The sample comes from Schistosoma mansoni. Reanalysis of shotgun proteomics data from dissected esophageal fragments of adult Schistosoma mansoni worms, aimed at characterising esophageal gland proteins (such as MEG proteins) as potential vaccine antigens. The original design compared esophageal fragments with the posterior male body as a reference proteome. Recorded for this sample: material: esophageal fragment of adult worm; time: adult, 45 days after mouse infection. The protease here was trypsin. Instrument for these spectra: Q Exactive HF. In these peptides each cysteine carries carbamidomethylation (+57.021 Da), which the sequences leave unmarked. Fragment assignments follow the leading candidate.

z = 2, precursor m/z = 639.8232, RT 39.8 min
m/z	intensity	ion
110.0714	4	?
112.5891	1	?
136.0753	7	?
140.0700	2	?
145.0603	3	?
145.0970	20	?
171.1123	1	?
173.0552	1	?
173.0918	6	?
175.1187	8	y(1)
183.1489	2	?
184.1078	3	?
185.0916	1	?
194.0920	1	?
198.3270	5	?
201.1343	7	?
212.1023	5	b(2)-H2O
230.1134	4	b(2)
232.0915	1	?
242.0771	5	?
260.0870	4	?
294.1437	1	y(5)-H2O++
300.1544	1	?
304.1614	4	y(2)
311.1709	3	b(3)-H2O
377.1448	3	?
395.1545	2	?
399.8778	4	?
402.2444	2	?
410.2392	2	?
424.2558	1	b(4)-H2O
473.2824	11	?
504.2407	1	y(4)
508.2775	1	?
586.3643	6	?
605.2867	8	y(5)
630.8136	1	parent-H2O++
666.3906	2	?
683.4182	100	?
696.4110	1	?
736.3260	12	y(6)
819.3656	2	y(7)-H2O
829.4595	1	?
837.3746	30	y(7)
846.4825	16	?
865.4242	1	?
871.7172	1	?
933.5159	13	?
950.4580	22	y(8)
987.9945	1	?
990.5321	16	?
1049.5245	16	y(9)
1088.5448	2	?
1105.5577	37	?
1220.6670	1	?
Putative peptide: QTVLTMTAEER
How sure: 99%
Modified residues: none; Molecular formula: C52H91N15O20S; Monoisotopic mass: 1277.6286 Da; Precursor error: +2.6 ppm; Cleavages seen: 8 of 10; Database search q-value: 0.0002; Protein's organism: Schistosoma mansoni; Measured neutral mass: 1277.632 Da; Stretches of unproven order: Q1-T2, A8-E9